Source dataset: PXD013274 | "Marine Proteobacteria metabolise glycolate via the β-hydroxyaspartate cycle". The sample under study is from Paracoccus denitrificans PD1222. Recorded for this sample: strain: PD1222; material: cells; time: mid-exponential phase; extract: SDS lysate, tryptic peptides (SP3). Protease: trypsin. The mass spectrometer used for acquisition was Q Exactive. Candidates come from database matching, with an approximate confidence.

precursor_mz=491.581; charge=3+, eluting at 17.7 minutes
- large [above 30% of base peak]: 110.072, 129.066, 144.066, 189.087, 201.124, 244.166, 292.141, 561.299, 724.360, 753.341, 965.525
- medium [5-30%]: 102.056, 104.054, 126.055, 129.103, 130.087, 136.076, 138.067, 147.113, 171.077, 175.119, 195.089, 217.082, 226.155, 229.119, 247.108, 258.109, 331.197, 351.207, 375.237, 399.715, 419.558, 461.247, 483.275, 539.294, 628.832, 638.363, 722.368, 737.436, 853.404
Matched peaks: 104.05 (imm. M); 110.07 (imm. H); 129.10 (y1-H2O); 130.09 (y1-NH3); 147.11 (y1); 189.09 (a2); 217.08 (b2); 226.16 (y2-H2O); 244.17 (y2); 292.14 (PGH internal); 331.20 (y3); 419.56 (y12^3+); 539.29 (y5); 628.83 (y12^2+); 638.36 (y6); 737.44 (y7); 965.53 (y9)
Candidate: DTPGHPMVVAHSPK
Probability: 0.99
Other contenders: none
PTMs: none
Formula: C64H101N19O19S
Matched intensity: 46%
Backbone bonds with an ion: 8 of 13
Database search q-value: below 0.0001
From protein: Peptidase M20 (Pden_1823, A1B326)
Protein positions: 66-79
Measured neutral mass: 1471.721 Da
Order not fixed by the main ion series: D1-T2, P3-H5, P6-M7, A10-H11
Probably mixed in: GAEYADTVR, charge 2, m/z 491.24; its peaks: 129.07 (b2); 175.12 (y1); 258.11 (b3); 375.24 (y3); 561.30 (y5); 724.36 (y6); 853.40 (y7)